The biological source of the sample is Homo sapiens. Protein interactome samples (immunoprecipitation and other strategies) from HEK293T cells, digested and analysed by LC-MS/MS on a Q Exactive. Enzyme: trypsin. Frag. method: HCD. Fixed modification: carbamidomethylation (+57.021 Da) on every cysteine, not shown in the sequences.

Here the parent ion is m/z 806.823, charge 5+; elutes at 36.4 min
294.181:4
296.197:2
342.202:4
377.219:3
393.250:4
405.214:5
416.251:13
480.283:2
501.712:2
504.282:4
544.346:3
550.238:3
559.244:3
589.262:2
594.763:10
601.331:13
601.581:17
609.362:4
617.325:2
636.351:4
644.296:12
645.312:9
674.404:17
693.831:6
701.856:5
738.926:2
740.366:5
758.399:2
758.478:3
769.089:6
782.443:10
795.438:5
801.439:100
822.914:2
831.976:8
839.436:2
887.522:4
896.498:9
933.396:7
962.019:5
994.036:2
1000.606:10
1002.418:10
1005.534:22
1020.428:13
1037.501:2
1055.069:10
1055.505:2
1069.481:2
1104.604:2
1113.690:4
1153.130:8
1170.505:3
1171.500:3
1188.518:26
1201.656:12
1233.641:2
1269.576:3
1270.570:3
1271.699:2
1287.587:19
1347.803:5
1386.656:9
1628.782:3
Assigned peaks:
416.25: y4
544.35: y5 +K
758.48: y7 +TL
887.52: y8 +E
1000.61: y9 +L
1113.69: y10 +I
1347.80: y12 +PH
674.40: y12++
738.93: y13++ +E
782.44: y14++ +S
831.98: y15++ +V
896.50: y16++ +E
962.02: y17++ +M
1005.53: y18++ +S
1055.07: y19++ +V
1104.60: y20++ +V
1153.13: y21++ +P
769.09: y21+++
1201.66: y22++ +P
801.44: y22+++
589.26: b6
933.40: b9 +TNE
1020.43: b10 +S
1188.52: b12 +PA
1287.59: b13 +V
1386.66: b14 +V
1628.78: b16 +LE
1002.42: b10-H2O
1170.51: b12-H2O
1171.50: b12-NH3
1269.58: b13-H2O
1270.57: b13-NH3
294.18: PPV internal
296.20: PVV internal
342.20: VLE internal
393.25: PPVV internal
480.28: PPVVS internal
609.36: PAVVLE internal
Peptide matches: {"AFGPSETNESPAVVLEPPVVSMEVSEPHILETLKPATK": "99%"}
Formula: C180H289N43O59S
Explained intensity: 74%